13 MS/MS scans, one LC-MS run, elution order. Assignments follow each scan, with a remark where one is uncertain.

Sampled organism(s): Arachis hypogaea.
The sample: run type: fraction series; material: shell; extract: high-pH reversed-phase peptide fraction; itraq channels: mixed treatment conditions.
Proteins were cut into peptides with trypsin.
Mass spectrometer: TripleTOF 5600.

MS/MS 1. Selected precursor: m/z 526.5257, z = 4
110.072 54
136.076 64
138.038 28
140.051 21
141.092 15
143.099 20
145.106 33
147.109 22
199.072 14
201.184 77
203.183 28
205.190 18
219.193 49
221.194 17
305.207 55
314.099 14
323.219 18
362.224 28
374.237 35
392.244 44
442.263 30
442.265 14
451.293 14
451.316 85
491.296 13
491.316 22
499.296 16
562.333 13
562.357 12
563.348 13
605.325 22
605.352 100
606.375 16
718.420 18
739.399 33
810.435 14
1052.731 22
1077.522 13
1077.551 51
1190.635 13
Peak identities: 451.316 is y1 +K[+304.2054]; 392.244 is b1 +[+304.2054]-S; 491.316 is b2 +V; 605.352 is b3 +N; 562.357 is y2-17
Potential peptides:
1. [+304.2054]-SVNLAEDSEASDQK[+304.2054] via the M+2 peak - 50%

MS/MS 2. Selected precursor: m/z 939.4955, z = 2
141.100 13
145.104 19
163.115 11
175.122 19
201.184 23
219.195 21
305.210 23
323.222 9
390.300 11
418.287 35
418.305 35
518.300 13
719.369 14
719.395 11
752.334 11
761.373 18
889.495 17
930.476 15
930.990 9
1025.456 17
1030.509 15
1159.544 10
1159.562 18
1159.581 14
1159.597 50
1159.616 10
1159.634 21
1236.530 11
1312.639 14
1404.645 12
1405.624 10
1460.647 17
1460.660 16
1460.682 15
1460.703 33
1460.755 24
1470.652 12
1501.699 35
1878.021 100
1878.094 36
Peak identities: 175.122 is y1 +R; 518.300 is y4 +EIT; 761.373 is y6 +NE; 1159.597 is y10; 1460.682 is y13 +GEN[+0.9840]; 719.395 is b4; 889.495 is b6 +GL; 390.300 is a1; 930.476 is precursor-18^2; 930.990 is precursor-17^2
Potential peptides:
1. [+304.2054]-IGEN[+0.9840]GLVENEEITR - 80%

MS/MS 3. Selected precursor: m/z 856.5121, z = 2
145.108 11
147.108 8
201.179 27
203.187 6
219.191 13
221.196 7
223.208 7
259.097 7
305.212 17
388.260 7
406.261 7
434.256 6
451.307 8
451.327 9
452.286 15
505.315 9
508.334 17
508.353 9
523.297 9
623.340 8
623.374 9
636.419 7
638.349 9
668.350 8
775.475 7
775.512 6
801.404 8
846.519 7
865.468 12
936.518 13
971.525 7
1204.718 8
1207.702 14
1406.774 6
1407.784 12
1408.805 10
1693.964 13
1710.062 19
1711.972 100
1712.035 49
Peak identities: 451.327 is y1 +K[+304.2054]; 775.512 is y4 +PLN; 846.519 is y5 +A; 452.286 is b1 +[+304.2054]-F; 636.419 is b3 +AI; 865.468 is b5 +ND; 936.518 is b6 +A; 505.315 is b2-18
Potential peptides:
1. [+304.2054]-FAINDAPLNK[+304.2054] via the M+1 peak - 65%

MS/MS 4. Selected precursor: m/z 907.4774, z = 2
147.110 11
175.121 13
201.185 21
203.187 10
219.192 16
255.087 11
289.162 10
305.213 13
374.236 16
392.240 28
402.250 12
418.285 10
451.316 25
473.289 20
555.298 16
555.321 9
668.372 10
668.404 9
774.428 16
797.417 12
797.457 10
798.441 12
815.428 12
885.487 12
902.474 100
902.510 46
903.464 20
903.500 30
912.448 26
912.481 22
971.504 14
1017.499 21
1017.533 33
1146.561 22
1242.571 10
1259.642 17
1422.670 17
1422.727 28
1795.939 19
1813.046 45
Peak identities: 175.121 is y1 +R; 289.162 is y3 +GG; 402.250 is y4 +L; 473.289 is y5 +A; 774.428 is y8 +MAV; 902.474 is y9 +Q; 1017.499 is y10 +N[+0.9840]; 1146.561 is y11 +E; 1259.642 is y12 +L; 1422.727 is y13 +Y; 392.240 is b1 +[+304.2054]-S; 555.298 is b2 +Y; 668.404 is b3 +L; 912.448 is b5 +EN[+0.9840]; 555.321 is y6-17; 305.213 is cleaved tag
Potential peptides:
1. [+304.2054]-SYLEN[+0.9840]QMAVALGGR - 95%
Bond coverage: 10 of 13

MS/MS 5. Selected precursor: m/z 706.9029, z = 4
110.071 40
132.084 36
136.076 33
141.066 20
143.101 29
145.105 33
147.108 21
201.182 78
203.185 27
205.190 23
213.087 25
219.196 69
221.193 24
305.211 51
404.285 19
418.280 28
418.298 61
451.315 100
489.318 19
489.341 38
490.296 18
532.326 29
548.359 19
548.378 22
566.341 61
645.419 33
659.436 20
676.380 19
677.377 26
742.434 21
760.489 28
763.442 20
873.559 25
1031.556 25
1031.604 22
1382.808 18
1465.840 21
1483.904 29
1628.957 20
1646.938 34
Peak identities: 451.315 is y1 +K[+304.2054]; 566.341 is y2 +D; 418.298 is b1 +[+304.2054]-I; 489.341 is b2 +A; 873.559 is b6; 1382.808 is b11; 742.434 is b12^2 +T; 1646.938 is b13 +Y; 676.380 is y3-18; 677.377 is y3-17; 1465.840 is b12-18; 110.071 is imm. H; 136.076 is imm. Y
Potential peptides:
1. [+304.2054]-IAP[+15.9949]GTLLGTTHTYVVGTGAQDK[+304.2054] - 35%

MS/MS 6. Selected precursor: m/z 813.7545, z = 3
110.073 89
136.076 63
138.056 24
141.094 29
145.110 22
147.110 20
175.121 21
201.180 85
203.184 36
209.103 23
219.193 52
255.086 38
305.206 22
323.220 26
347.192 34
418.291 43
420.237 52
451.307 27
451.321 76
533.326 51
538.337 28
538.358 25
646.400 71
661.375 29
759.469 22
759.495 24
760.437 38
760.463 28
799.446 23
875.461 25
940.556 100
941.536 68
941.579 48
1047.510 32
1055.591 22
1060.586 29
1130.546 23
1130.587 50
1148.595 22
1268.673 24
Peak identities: 451.321 is y1 +K[+304.2054]; 799.446 is y4 +SNF; 418.291 is b1 +[+304.2054]-L; 661.375 is b3 +NE; 760.463 is b4 +V; 875.461 is b5 +N[+0.9840]; 1047.510 is b7 +GD; 1148.595 is b8 +T; 1130.546 is b8-18
Potential peptides:
1. [+304.2054]-LNEVN[+0.9840]GDTIFMTSNFK[+304.2054] - 98%
Bond coverage: 8 of 15
Protein's organism: Arachis hypogaea

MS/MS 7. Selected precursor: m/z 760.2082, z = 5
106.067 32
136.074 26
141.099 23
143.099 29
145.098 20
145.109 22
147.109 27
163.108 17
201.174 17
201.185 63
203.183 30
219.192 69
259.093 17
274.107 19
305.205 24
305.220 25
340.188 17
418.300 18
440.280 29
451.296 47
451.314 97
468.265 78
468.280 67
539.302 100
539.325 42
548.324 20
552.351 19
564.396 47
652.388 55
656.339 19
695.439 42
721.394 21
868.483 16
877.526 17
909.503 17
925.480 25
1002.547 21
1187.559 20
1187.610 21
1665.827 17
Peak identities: 451.314 is y1 +K[+304.2054]; 564.396 is y2 +L; 695.439 is y3 +M; 468.280 is b1 +[+304.2054]-Y; 539.302 is b2 +A; 652.388 is b3 +I; 868.483 is b5 +SE; 925.480 is b6 +G; 1187.610 is b8 +FD; 440.280 is a1; 136.074 is imm. Y
Potential peptides:
1. [+304.2054]-YAISEGFDPDK[+304.2054]DLEQVGIANQTTMLK[+304.2054] via the M+1 peak - 60%
2. [+304.2054]-YAISEGFDPDK[+304.2054]DLEQVGIAN[+0.9840]QTTMLK[+304.2054] - 20%
3. [+304.2054]-YAISEGFDPDK[+304.2054]DLEQ[+0.9840]VGIANQTTMLK[+304.2054] - 5%
Deamidation and a 13C precursor both add about 1 Da.
Protein's organism: Arachis hypogaea

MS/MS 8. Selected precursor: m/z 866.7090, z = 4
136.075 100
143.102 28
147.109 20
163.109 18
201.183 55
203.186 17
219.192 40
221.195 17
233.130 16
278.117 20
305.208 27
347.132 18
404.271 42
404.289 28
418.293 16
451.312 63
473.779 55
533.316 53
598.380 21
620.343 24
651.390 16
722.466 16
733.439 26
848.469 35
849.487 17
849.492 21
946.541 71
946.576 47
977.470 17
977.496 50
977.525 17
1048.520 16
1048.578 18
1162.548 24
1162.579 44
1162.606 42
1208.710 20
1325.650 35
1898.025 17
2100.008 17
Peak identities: 451.312 is y1 +K[+304.2054]; 598.380 is y2 +F; 977.525 is y20^3; 418.293 is b1 +[+304.2054]-L; 533.316 is b2 +D; 1208.710 is b6; 1898.025 is b12; 136.075 is imm. Y; 305.208 is cleaved tag
Potential peptides:
1. [+304.2054]-LDEGGK[+304.2054]PYVTDNSNYIVDLYFK[+304.2054] via the M+1 peak - 25%
2. [+304.2054]-LDEGGK[+304.2054]PYVTDNSN[+0.9840]YIVDLYFK[+304.2054] - 25%
3. [+304.2054]-LDEGGK[+304.2054]PYVTDN[+0.9840]SNYIVDLYFK[+304.2054] - 25%

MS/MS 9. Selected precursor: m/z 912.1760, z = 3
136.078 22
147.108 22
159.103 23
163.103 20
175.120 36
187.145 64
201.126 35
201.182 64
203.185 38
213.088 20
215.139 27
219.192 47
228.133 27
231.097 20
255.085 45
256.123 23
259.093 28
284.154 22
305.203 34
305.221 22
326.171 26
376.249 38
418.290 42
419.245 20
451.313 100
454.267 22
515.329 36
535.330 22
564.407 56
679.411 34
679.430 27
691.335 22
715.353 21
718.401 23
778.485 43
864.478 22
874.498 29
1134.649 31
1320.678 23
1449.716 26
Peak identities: 451.313 is y1 +K[+304.2054]; 564.407 is y2 +L; 679.430 is y3 +D; 778.485 is y4 +V; 215.139 is b2 +TL; 454.267 is b5-18; 187.145 is a2
Potential peptides:
1. TLSVAVINESGDINTITEVVDLK[+304.2054] - 60%

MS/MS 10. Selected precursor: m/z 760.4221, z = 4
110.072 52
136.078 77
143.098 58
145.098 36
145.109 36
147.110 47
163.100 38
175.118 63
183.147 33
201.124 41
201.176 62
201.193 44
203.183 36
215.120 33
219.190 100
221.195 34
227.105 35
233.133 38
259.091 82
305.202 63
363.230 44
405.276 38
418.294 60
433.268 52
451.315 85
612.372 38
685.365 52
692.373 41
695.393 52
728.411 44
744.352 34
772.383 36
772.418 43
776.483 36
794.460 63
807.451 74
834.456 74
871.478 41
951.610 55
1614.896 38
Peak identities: 175.118 is y1 +R; 685.365 is y6; 772.383 is y7 +S; 871.478 is y8 +V; 951.610 is b3 +[+304.2054]-K[+304.2054]VD; 728.411 is b7^2; 807.451 is b9^2 +GT
Potential peptides:
1. [+304.2054]-K[+304.2054]VDLFEN[+0.9840]GTIAVAEAVSPELGNR - 85%
Bond coverage: 7 of 22
Protein's organism: Arachis hypogaea

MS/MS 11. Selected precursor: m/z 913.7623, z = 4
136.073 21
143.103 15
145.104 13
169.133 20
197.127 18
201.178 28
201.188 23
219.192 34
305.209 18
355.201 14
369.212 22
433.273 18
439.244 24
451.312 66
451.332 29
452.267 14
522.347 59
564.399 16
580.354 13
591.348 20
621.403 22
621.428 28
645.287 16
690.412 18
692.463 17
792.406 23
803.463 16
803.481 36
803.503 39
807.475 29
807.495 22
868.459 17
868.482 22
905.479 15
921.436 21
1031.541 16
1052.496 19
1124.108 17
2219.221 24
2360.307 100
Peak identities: 451.312 is y1 +K[+304.2054]; 522.347 is y2 +A; 621.428 is y3 +V; 692.463 is y4 +A; 807.495 is y5 +N[+0.9840]; 433.273 is b1 +[+304.2054]-Q; 591.348 is b3 +SA; 690.412 is b4 +V; 803.503 is b5 +I; 1124.108 is b18^2; 2360.307 is b19 +L; 169.133 is internal-PV-28; 197.127 is internal-PV; 355.201 is internal-PVSA
Potential peptides:
1. [+304.2054]-QSAVIPLLDLAQQQHGGWLPVSAMN[+0.9840]AVAK[+304.2054] - 70%
2. [+304.2054]-QSAVIPLLDLAQQQHGGWLPVSAMNAVAK[+304.2054] via the M+1 peak - 15%
Deamidation and a 13C precursor both add about 1 Da.

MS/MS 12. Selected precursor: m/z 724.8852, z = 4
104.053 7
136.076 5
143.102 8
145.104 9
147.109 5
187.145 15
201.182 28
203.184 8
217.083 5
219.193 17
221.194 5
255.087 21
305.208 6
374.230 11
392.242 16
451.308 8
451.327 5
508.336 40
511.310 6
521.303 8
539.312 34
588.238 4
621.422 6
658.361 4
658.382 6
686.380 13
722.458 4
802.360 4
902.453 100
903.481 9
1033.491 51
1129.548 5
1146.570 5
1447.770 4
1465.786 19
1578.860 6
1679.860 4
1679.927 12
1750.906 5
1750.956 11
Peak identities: 451.327 is y1 +K[+304.2054]; 508.336 is y2 +G; 621.422 is y3 +L; 722.458 is y4 +T; 1465.786 is y11; 1578.860 is y12 +L; 1679.927 is y13 +T; 1750.956 is y14 +A; 392.242 is b1 +[+304.2054]-S; 539.312 is b2 +F; 686.380 is b3 +F; 902.453 is b5 +TD; 1033.491 is b6 +M; 1146.570 is b7 +L; 1447.770 is y11-18; 521.303 is b2-18; 1129.548 is b18-18^2; 511.310 is a2; 658.382 is a3; 217.083 is internal-TD; 104.053 is imm. M
Potential peptides:
1. [+304.2054]-SFFTDMLATLSNDRN[+0.9840]GVTLGK[+304.2054] - 75%
2. [+304.2054]-SFFTDMLATLSN[+0.9840]DRNGVTLGK[+304.2054] - 15%
These differ only in where the modification sits.
Protein's organism: Arachis hypogaea

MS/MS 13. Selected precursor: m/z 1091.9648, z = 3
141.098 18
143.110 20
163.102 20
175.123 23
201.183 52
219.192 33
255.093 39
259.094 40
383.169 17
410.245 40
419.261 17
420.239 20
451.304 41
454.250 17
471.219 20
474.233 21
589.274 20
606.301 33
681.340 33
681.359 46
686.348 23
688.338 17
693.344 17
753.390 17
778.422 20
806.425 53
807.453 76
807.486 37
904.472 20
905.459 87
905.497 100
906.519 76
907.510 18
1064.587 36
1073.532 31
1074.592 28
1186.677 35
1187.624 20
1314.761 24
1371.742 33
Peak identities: 807.486 is y4; 1064.587 is y7 +SAV; 420.239 is b1 +[+304.2054]-N[+0.9840]; 606.301 is b3 +AD; 693.344 is b4 +S; 806.425 is b5 +I; 905.497 is b6 +V; 1186.677 is b9 +PAI; 1371.742 is b11 +QG; 589.274 is b3-17; 410.245 is internal-PAIQ
Potential peptides:
1. [+304.2054]-N[+0.9840]ADSIVPAIQGVDALIILTSAVPQMK[+304.2054] - 75%